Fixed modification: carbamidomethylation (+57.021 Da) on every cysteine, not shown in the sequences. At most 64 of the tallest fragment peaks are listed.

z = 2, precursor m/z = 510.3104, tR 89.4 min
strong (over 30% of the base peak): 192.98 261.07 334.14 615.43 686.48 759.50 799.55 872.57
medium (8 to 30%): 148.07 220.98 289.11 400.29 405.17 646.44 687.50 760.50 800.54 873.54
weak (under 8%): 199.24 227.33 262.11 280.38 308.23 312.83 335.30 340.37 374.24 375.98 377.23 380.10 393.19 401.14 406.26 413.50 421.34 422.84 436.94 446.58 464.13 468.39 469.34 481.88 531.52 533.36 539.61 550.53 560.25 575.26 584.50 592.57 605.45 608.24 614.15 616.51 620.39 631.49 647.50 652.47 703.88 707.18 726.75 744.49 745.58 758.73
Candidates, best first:
1) GYLAKILIE: 99%
PTMs: none
Formula: C49H82N10O13
Calculated mass: 1018.6063 Da
Error: -0.0 ppm
Bond coverage: 8 of 8
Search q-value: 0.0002
From protein: Dihydrolipoyllysine-residue acetyltransferase component of pyruvate dehydrogenase complex, mitochondrial (lat1, O59816)
Residues: 105-113
Organism: Schizosaccharomyces pombe
Order not fixed by the main ion series: none
Annotation: 148.07 y(1), 261.07 y(2), 374.24 y(3), 615.43 y(5), 308.23 y(5)^2+, 686.48 y(6), 799.55 y(7), 400.29 y(7)^2+, 481.88 y(8)^2+, 220.98 b(2), 334.14 b(3), 405.17 b(4), 533.36 b(5), 646.44 b(6), 759.50 b(7), 872.57 b(8), 192.98 a(2), 377.23 a(4), 406.26 b(4) 13C, 616.51 y(5) 13C, 647.50 b(6) 13C, 687.50 y(6) 13C, 760.50 b(7) 13C, 800.54 y(7) 13C, 873.54 b(8) 13C

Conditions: Taxon: Schizosaccharomyces pombe OY26. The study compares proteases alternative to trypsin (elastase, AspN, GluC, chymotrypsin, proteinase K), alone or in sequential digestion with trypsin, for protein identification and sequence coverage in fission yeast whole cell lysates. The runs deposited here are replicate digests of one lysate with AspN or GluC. Sample conditions: strain: oy26; material: whole cell lysate; extract: in-gel digest with GluC. Proteins were cut into peptides with Glu-C. The measurements used LTQ Orbitrap Elite as the mass spectrometer and CID for fragmentation. Expect fragment mass errors of up to 0.5 m/z.